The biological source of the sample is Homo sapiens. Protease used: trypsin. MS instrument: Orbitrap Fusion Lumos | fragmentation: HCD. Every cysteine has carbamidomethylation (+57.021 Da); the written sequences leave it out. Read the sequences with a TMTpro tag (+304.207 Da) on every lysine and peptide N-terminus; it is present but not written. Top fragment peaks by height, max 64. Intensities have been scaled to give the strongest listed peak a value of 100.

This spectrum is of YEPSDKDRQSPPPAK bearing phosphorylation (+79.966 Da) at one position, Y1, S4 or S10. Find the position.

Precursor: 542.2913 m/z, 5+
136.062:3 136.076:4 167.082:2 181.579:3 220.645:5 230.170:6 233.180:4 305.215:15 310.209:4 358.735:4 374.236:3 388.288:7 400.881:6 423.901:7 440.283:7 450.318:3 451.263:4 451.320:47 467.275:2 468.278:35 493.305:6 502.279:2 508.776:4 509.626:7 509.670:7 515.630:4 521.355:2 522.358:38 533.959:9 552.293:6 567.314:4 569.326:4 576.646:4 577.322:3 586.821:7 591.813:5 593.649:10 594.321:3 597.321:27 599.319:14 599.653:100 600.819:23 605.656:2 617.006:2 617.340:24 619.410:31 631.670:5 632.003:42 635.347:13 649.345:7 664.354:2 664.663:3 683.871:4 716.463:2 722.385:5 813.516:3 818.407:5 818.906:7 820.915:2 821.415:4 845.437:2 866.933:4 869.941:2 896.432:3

Site: S10. Peptide: YEPSDKDRQS[Phospho]PPPAK. The site that agrees with b8^3 at 533.959, b9^3 at 576.646 and b7^2 at 722.385 is S10 and not S4. There is a fit between b1 at 468.278, b8^3 at 533.959 and b2 at 597.321 and S10, and none between b1 at 468.278, b8^3 at 533.959 and b2 at 597.321 and Y1.

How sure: confident, 98%
Fragment matches: y1 (451.32); y2 (522.36); y3 (619.41); y3^2 (310.21); y4 (716.46); y4^2 (358.74); y5 (813.52); b1 (468.28); b2 (597.32); b5 (896.43); b7^2 (722.39); b8^3 (533.96); b9^3 (576.65); b11^3 (664.66); a1 (440.28); a2 (569.33); imm. Y (136.08); whole tag (305.22)